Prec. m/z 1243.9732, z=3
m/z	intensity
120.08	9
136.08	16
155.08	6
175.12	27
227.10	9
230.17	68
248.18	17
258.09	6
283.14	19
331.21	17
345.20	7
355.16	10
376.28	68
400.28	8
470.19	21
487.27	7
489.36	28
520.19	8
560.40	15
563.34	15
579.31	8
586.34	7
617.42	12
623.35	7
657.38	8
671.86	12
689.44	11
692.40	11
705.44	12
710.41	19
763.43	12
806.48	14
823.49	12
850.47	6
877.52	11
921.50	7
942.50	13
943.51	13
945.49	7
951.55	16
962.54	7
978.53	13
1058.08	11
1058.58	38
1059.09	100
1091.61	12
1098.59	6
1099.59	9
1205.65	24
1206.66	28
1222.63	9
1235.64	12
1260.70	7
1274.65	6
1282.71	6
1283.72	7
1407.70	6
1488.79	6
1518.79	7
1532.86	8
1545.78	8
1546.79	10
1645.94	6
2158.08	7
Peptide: (+229.16)-YWLASAGLNPEQDVELVGM(+15.99)SPYEM(+15.99)VEALK(+229.16) [0.90]
Modified residues: a TMT 6/10/11-plex tag on the N-terminus, oxidation on M19, oxidation on M24 and a TMT 6/10/11-plex tag on K29 | Elemental formula: C162[13C]8H263N35[15N]2O52S2 | Mass error: +6.8 ppm | Intensity explained: 39% | Backbone bonds with an ion: 12 of 28 | Protein: Nitrate import ATP-binding protein NrtC (nrtC, P38045) | Location: 413-441 | Stretches of unproven order: Y1-W2, P10-V25
Assigned peaks:
Y immonium 136.08
whole tag 230.17
int. PEQ 355.16
y1 376.28
int. PEQD 470.19
y2 489.36
y3 560.40
b2 579.31
y4 689.44
b3 692.40
b4 763.43
b5 850.47
b6 921.50
b7 978.53
b8 1091.61
b9 1205.65
b9 M+1 1206.66
parent-CH4SO^3 1222.63
y9-CH4SO 1260.70

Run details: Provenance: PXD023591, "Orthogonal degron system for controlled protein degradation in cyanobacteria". The sample analysed here came from Synechococcus elongatus PCC 7942 = FACHB-805. Recorded for this sample: strain: PCC 7942; method: TMT labelling, nanoLC-MS/MS Q Exactive HF-X, HCD DDA; mixed conditions: uninduced, 2 h induced, 4 h induced degron system (3 replicates each). Digest: trypsin.